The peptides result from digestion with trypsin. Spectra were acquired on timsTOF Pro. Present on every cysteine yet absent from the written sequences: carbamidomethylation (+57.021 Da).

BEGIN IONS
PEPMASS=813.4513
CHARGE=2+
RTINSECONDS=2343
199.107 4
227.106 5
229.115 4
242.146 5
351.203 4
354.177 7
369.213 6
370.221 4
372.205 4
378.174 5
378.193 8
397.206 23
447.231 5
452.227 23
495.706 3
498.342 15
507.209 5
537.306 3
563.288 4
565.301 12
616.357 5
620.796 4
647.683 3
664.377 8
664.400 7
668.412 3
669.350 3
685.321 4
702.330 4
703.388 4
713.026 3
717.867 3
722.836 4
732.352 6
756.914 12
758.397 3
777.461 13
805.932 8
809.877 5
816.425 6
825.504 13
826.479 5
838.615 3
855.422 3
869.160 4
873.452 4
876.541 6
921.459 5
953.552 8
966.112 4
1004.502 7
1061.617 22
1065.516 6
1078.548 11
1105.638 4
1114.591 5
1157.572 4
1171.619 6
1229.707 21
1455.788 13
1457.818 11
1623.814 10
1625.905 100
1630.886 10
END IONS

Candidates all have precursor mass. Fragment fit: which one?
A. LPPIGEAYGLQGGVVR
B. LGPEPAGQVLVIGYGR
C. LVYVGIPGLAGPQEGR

Answer: B
The matched b and y ions number 1 for A, 10 for B and 1 for C.

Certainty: almost certain
Fragment annotation:
- 1625.905: prec
- 452.227: y4
- 397.206: b4
- 1061.617: b11
- 1229.707: y12
- 777.461: y7
- 1455.788: y14
- 756.914: y15^2
- 565.301: b6
- 664.377: y6
- 354.177: internal-PAGQ
- 369.213: a4
- 876.541: y8
- 378.174: y3-17
- 537.306: a6
Further peaks fit a co-eluting peptide: VFDVYEGPGVPDGFK/2 at m/z 813.40, with y3 351.203, y5 563.288, y8 816.425, y9 873.452